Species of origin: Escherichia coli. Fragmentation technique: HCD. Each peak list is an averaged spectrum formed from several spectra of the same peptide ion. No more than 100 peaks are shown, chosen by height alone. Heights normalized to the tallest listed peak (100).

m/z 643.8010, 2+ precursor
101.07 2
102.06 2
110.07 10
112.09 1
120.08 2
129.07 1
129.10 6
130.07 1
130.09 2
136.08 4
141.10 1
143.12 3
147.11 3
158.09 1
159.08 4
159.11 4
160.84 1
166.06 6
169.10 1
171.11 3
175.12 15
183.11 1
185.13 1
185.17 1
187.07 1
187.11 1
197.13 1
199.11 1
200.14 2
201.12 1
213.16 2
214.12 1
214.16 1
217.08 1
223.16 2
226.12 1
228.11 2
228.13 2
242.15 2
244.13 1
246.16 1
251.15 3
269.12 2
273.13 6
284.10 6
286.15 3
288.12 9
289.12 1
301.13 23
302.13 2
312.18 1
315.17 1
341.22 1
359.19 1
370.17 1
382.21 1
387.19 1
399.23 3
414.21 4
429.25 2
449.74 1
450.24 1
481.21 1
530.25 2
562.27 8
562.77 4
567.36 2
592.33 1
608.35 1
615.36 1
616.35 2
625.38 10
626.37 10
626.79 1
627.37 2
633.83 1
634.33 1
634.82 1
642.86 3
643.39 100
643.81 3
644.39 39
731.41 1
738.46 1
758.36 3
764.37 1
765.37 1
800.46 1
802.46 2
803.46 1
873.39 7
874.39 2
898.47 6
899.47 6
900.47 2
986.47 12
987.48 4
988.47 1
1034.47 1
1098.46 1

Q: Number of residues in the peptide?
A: 10 amino acid residues.

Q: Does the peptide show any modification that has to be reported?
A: Negative.

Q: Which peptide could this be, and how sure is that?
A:
1. YHLDDISMHR (99%)

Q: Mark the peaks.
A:
175.12: y1 +R
312.18: y2 +H
530.25: y4 +SM
758.36: y6 +DI
873.39: y7 +D
986.47: y8 +L
562.27: y9 2+ +H
301.13: b2 +YH
414.21: b3 +L
158.09: y1-NH3
370.17: b6-H2O 2+
273.13: a2
643.81: p 2+
481.21: HLDD internal
110.07: immonium H
112.09: immonium R-NH3
136.08: immonium Y
302.13: b2 iso1
562.77: y9 2+ iso1
874.39: y7 iso1
987.48: y8 iso1
988.47: y8 iso2

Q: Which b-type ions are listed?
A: b2 and b3.

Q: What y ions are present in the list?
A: y1, y2, y4, y6, y7, y8 and y9.